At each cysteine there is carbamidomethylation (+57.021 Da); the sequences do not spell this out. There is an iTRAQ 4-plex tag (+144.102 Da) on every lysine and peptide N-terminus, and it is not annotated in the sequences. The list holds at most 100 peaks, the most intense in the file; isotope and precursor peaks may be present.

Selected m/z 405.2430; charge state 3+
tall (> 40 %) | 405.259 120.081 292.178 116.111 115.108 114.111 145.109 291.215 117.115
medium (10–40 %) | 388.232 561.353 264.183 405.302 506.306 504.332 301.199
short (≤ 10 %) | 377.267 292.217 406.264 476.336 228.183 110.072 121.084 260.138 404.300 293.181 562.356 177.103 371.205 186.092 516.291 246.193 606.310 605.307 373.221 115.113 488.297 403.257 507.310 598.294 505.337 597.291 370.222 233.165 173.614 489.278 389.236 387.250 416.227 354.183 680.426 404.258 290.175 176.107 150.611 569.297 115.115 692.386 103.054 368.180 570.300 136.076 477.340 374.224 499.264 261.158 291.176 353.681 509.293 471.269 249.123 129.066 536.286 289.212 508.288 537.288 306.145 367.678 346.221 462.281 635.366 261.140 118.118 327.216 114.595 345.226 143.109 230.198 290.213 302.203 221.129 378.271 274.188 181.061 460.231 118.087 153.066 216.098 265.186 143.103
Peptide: FLVGFTNK
Estimated probability: 0.98
Modified residues: only the fixed ones | Molecular formula: C53[13C]6H92N12[15N]2O13 | Theoretical neutral mass: 1212.7110 Da | Precursor mass error: -3.2 ppm | Intensity explained: 72% | Cleavages seen: 5 of 7 | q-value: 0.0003 | Protein's organism: Mus musculus | Observed mass: 1212.707 Da | Order not shown by the fragments: L2-V3, T6-N7
Peak annotations:
291.215 → y1
506.306 → y3
292.178 → b1
504.332 → b3
561.353 → b4
274.188 → y1-NH3
388.232 → y2-NH3
488.297 → y3-H2O
489.278 → y3-NH3
635.366 → y4-H2O
692.386 → y5-H2O
387.250 → b2-H2O
264.183 → a1
377.267 → a2
476.336 → a3
216.098 → TN internal
221.129 → FT-CO internal
249.123 → FT internal
306.145 → GFT internal
120.081 → imm. F
145.109 → intact tag
114.111 → reporter ion
115.108 → reporter ion
115.113 → reporter ion
115.115 → reporter ion
116.111 → reporter ion
117.115 → reporter ion
118.118 → reporter ion isotope
121.084 → imm. F isotope
265.186 → a1 isotope
292.217 → y1 isotope
293.181 → b1 isotope
378.271 → a2 isotope
389.236 → y2-NH3 isotope
477.340 → a3 isotope
505.337 → b3 isotope
507.310 → y3 isotope
562.356 → b4 isotope

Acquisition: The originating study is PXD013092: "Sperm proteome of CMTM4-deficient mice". Taxonomy: Mus musculus. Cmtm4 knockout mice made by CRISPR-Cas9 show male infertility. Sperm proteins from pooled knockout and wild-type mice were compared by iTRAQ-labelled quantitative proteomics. Digestion was done with trypsin. Data acquired on Q Exactive.